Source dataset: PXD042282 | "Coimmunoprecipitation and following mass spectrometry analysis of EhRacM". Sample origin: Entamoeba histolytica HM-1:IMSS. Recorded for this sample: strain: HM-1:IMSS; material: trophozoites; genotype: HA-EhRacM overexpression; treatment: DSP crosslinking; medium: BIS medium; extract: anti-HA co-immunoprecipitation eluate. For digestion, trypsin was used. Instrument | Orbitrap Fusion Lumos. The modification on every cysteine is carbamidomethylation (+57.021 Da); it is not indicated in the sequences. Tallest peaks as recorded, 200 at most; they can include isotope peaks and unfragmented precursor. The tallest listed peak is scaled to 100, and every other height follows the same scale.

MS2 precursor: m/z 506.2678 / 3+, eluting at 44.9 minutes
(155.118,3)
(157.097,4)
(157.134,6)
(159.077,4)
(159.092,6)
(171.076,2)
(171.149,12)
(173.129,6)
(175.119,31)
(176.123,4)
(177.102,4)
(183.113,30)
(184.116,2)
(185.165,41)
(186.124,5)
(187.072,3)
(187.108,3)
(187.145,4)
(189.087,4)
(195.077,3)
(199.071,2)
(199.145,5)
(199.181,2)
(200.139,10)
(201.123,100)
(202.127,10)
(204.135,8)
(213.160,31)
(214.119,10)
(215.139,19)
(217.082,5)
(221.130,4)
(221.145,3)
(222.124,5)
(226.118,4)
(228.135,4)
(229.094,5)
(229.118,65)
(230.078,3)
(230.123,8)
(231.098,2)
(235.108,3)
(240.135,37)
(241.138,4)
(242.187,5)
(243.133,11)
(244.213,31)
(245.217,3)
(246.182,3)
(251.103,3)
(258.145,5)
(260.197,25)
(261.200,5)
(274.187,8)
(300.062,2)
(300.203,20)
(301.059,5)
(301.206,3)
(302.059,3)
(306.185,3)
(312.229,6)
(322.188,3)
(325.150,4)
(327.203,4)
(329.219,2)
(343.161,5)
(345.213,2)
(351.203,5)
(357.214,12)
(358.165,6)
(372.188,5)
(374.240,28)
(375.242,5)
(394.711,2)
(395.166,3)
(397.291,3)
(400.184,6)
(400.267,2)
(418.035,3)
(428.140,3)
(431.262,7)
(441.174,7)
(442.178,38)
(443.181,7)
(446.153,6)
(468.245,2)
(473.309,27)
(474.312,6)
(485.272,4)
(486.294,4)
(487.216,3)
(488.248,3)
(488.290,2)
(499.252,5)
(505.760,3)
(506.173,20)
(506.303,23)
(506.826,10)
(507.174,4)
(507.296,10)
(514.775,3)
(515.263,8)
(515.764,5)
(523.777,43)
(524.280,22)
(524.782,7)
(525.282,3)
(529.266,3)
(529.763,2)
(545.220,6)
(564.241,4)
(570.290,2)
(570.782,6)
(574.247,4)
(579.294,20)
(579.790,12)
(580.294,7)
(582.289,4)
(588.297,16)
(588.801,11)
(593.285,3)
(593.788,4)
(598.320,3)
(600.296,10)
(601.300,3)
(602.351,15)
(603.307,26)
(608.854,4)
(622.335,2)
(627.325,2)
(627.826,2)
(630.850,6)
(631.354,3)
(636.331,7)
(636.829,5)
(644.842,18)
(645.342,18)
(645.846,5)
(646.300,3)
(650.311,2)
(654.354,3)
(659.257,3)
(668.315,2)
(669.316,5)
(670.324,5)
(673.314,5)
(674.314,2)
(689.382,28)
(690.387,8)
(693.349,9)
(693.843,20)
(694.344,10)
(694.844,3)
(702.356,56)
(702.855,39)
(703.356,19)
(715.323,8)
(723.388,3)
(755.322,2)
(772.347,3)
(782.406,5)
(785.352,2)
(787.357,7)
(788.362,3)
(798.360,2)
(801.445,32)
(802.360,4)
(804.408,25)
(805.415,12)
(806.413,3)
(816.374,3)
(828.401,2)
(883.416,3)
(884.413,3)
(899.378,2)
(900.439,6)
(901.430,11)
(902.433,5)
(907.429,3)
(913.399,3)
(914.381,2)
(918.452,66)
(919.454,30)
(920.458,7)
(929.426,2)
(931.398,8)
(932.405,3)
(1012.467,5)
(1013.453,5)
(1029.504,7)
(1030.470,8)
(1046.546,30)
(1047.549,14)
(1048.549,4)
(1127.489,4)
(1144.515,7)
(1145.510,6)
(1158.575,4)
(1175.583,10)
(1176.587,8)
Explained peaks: 186.12 is internal-VN-CO, 189.09 is internal-SE-CO, 199.07 is internal-SE-H2O, 200.14 is internal-NL-CO, 201.12 is a2+, 202.13 is a2+ iso1, 214.12 is internal-VN, 215.14 is internal-LE-CO, 217.08 is internal-SE, 228.14 is internal-NL, 229.12 is b2+, 230.08 is internal-ND, 230.12 is b2+ iso1, 240.14 is internal-EK-H2O, 241.14 is internal-EK-H2O iso1, 242.19 is y2-H2O+, 243.13 is internal-LE, 258.15 is internal-EK, 260.20 is y2+, 261.20 is y2+ iso1, 325.15 is internal-EVN-H2O, 327.20 is internal-VNL, 343.16 is internal-EVN, 357.21 is y3-NH3+, 372.19 is internal-EKN, 374.24 is y3+, 375.24 is y3+ iso1, 446.15 is internal-NDSE, 473.31 is y4+, 474.31 is y4+ iso1, 485.27 is internal-LEKN, 487.22 is internal-EKND, 514.78 is y9-H2O++, 515.26 is y9-NH3++, 515.76 is y9-NH3++ iso1, 523.78 is y9++, 524.28 is y9++ iso1, 524.78 is y9++ iso2, 525.28 is y9++ iso3, 579.29 is y10-H2O++, 588.30 is y10++, 588.80 is y10++ iso1, 602.35 is y5+, 636.33 is y11-NH3++, 636.83 is y11-NH3++ iso1, 644.84 is y11++, 645.34 is y11++ iso1, 645.85 is y11++ iso2, 689.38 is y6+, 690.39 is y6+ iso1, 693.35 is y12-H2O++, 693.84 is y12-NH3++, 694.34 is y12-NH3++ iso1, 694.84 is y12-NH3++ iso2, 702.36 is y12++, 702.86 is y12++ iso1, 703.36 is y12++ iso2, 804.41 is y7+, 805.42 is y7+ iso1, 806.41 is y7+ iso2, 900.44 is y8-H2O+, 901.43 is y8-NH3+, 902.43 is y8-NH3+ iso1, 918.45 is y8+, 919.45 is y8+ iso1, 920.46 is y8+ iso2, 1046.55 is y9+, 1047.55 is y9+ iso1, 1048.55 is y9+ iso2, 1175.58 is y10+, 1176.59 is y10+ iso1
Top hit: IDLEKNDSEVNLK
Estimated confidence: confident
Also possible: -
Mods: none | Molecular formula: C64H109N17O25 | Monoisotopic mass: 1515.7781 Da | Error: +2.3 ppm | Intensity explained: 56% | Taxon: Entamoeba histolytica | Measured neutral mass: 1515.782 Da | Order not shown by the fragments: L12-K13